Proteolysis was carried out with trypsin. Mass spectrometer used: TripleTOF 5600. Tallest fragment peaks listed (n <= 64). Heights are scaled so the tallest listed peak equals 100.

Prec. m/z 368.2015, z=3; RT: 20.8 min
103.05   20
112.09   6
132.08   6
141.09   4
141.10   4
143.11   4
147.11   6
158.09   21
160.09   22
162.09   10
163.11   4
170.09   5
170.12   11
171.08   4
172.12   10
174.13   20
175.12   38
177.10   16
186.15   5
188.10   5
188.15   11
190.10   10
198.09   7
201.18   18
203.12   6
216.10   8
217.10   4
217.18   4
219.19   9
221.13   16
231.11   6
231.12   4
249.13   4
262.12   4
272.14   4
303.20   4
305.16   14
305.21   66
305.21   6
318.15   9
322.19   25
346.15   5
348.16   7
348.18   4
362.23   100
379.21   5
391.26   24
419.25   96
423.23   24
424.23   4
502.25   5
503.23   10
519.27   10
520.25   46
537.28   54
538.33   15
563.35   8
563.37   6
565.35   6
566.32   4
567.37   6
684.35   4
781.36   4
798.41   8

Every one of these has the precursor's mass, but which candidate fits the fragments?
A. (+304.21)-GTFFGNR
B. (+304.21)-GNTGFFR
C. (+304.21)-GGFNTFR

C
Series b and y, matched ions: 2 for A, 3 for B and 8 for C.

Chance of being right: 0.99
Peaks accounted for: imm(R-NH3) = 112.09 | y1-NH3 = 158.09 | y1 = 175.12 | NT-CO internal = 188.10 | NT-H2O internal = 198.09 | y3-H2O++ = 203.12 | NT internal = 216.10 | FN internal = 262.12 | y2-NH3 = 305.16 | cleaved tag = 305.21 | y2 = 322.19 | b1 = 362.23 | a2 = 391.26 | b2 = 419.25 | y3 = 423.23 | y4-H2O = 519.27 | y4-NH3 = 520.25 | y4 = 537.28 | a3 = 538.33 | b3 = 566.32 | y5 = 684.35